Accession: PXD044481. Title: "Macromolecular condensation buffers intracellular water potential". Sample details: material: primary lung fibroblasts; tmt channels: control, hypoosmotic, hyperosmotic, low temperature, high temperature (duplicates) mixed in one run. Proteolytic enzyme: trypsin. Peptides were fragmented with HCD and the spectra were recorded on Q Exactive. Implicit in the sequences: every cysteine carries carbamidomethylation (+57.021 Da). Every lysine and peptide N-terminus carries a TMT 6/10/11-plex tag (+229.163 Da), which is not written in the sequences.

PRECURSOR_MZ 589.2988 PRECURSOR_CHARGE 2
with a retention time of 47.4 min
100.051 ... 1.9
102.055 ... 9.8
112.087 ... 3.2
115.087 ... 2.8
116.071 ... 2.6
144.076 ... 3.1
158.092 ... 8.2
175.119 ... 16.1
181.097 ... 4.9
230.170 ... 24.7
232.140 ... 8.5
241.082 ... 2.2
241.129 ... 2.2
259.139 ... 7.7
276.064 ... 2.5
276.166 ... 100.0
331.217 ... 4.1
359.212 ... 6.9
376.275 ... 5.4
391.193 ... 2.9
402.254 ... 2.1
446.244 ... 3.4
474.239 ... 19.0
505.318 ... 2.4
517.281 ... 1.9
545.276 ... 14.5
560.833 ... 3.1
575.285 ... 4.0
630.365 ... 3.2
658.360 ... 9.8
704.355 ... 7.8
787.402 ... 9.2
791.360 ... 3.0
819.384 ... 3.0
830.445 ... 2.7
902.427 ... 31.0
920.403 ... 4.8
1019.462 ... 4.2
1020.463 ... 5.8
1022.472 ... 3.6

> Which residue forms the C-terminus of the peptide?
R, that is, arginine.

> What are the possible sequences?
- EDALEDTR (0.99)

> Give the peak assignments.
175.119 [y(1)]; 276.166 [y(2)]; 391.193 [y(3)]; 704.355 [y(6)]; 819.384 [y(7)]; 359.212 [b(1)]; 474.239 [b(2)]; 545.276 [b(3)]; 658.360 [b(4)]; 787.402 [b(5)]; 902.427 [b(6)]; 158.092 [y(1)-NH3]; 259.139 [y(2)-NH3]; 331.217 [a(1)]; 446.244 [a(2)]; 517.281 [a(3)]; 630.365 [a(4)]; 102.055 [E immonium]; 112.087 [R-NH3 immonium]; 230.170 [cleaved tag]